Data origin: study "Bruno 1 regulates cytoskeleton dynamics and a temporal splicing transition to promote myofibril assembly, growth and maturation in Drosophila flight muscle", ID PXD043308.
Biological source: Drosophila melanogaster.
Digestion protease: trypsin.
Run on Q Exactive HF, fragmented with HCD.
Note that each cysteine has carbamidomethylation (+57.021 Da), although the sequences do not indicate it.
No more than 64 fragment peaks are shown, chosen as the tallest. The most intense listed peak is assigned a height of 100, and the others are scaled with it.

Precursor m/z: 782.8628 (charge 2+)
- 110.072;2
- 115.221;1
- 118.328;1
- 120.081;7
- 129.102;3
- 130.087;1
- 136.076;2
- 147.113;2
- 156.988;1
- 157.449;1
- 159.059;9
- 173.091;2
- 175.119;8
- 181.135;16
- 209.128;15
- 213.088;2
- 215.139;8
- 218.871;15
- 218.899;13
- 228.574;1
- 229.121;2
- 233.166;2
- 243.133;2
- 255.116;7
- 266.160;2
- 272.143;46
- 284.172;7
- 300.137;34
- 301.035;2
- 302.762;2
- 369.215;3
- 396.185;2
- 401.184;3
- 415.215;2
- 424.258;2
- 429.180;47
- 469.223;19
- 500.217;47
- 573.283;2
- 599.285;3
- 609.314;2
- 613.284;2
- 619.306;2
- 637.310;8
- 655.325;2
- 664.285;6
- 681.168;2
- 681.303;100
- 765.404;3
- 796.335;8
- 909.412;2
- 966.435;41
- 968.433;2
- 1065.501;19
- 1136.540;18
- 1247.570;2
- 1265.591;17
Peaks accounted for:
  136.076 Imm-Y
  159.059 a1
  175.119 y1
  213.088 internal DP
  215.139 internal LE-CO
  243.133 internal LE
  272.143 a2
  300.137 b2
  401.184 a3
  429.180 b3
  469.223 y3
  500.217 b4
  599.285 b5
  681.303 y5
  796.335 y6
  909.412 y7
  966.435 y8
  1065.501 y9
  1136.540 y10
  1247.570 y11-H2O
  1265.591 y11
Assignment: (+26)-CLEAVGLDPDMYR (0.90)
Theoretical neutral mass: 1563.7062 Da
Error: +3.1 ppm
Explained intensity: 75%
Cleavages seen: 9 of 12
Source protein: Isoform 11e of Myosin heavy chain, muscle (Mhc, P05661-13)
Position in protein: 744-756
Taxon: Drosophila melanogaster
Observed mass: 1563.711 Da
Residues whose order the peaks leave open: C1-L2, P9-D10, M11-Y12